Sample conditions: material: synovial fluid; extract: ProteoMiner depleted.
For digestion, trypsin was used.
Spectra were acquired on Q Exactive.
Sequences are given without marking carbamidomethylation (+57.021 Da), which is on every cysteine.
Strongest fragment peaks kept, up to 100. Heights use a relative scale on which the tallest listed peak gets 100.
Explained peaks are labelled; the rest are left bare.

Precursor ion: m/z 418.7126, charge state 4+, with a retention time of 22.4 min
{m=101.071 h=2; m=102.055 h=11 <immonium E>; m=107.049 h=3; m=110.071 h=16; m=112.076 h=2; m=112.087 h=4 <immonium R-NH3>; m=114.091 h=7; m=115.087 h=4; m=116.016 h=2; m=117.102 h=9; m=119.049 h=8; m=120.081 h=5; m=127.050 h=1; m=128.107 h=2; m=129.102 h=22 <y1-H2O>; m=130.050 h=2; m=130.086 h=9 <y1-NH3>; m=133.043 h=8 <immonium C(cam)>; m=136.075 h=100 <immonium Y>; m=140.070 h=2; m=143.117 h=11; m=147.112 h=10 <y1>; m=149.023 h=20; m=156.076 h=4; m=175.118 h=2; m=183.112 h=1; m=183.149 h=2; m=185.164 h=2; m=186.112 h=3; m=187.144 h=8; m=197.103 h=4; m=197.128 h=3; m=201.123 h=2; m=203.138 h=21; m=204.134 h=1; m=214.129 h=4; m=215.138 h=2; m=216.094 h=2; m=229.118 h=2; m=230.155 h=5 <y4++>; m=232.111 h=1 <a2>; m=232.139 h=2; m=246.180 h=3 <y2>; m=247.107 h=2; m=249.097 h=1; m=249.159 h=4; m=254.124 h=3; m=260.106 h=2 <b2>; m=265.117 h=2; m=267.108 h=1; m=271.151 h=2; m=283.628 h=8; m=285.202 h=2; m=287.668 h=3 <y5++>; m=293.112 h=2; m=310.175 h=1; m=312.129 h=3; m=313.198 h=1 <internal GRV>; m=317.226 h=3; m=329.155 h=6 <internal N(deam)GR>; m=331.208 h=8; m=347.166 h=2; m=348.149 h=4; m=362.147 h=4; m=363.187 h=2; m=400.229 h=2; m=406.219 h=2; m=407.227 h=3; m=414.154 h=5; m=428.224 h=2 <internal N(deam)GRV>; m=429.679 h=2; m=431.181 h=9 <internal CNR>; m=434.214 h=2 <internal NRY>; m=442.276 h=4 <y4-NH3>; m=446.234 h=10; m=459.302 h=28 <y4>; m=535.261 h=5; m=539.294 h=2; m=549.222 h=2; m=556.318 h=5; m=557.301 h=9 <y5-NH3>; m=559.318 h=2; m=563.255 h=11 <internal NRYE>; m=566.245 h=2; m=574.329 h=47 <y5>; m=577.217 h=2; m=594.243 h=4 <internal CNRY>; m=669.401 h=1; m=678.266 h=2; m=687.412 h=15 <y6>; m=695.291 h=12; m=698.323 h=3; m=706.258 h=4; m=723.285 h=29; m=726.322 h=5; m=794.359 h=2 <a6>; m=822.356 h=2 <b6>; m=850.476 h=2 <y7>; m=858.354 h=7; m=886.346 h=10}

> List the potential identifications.
VCNRYEYLN(deam)GRVK
Reliability: very high, 99%

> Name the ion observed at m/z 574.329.
m/z 574.329 is assigned as y5, that is, the last 5 residues (NGRVK), charge 1+.

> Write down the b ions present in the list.
b2 and b6.

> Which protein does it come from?
Plasminogen (PLG, P80010), residues 256 to 268.

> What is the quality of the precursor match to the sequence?
That is an error of +0.8 ppm, since the calculated m/z is 418.7122.